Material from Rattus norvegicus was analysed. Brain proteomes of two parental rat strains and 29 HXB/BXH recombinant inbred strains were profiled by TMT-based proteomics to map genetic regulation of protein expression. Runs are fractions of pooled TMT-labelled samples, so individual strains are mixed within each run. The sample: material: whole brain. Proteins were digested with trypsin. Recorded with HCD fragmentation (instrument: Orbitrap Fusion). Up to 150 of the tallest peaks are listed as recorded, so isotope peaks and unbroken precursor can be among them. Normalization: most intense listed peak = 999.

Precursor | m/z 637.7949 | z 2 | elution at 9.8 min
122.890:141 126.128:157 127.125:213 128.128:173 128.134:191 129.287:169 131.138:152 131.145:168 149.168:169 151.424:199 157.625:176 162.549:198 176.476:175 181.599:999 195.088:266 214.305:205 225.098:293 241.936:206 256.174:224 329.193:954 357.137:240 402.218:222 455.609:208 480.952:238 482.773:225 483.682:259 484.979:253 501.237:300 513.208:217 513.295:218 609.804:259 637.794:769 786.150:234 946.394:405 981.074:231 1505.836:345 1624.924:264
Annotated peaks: y_3 +GPR = 329.193 | y_5 +GD = 501.237 | b_2 +(+229.16)-GD = 402.218 | b_7 = 946.394 | precursor++ = 637.794 | reporter ion = 126.128 | reporter ion = 127.125 | reporter ion = 128.128 | reporter ion = 128.134 | reporter ion = 131.138 | reporter ion = 131.145
Potential peptides:
1) (+229.16)-GDQDEGDGPR | 90%
Elemental formula: C47[13C]4H80N15[15N]O22 | Mass error: +1.2 ppm | Explained intensity: 36% | Protein match: PNMA family member 8B (Pnma8b, D3ZQN3) | Residues: 237-246 | Order not fixed by the main ion series: G1-D2, Q3-E5, G6-D7, G8-R10